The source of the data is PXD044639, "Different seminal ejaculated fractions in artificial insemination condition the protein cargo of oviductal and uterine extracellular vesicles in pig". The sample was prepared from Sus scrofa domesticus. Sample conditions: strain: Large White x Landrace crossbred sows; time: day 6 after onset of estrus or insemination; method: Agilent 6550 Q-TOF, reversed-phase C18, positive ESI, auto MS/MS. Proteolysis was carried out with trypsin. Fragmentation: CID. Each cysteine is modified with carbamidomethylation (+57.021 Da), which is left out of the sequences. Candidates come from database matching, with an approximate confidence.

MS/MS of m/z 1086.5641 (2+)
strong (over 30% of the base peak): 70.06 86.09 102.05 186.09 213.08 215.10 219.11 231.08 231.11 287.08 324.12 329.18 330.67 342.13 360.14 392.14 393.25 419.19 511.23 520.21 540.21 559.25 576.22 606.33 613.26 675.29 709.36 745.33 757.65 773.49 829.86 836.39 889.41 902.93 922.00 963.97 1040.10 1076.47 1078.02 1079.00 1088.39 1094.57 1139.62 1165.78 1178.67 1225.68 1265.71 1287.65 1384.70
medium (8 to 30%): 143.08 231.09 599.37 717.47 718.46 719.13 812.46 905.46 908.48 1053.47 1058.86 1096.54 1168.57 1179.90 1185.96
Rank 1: ETEFSVDVSEYLGPLLFVK
Confidence: 90%
Mods: none
Bond coverage: 5 of 18
Stretches of unproven order: E1-E3, F4-V8, E10-L12, G13-L16, F17-K19
Assigned peaks: y3 at 393.25, b3 at 360.14, imm P at 70.06, b3-H2O at 342.13, y10 at 1178.67, y7 at 773.49, y11 at 1265.71, b5-H2O at 576.22, b6-H2O at 675.29, b2-H2O at 213.08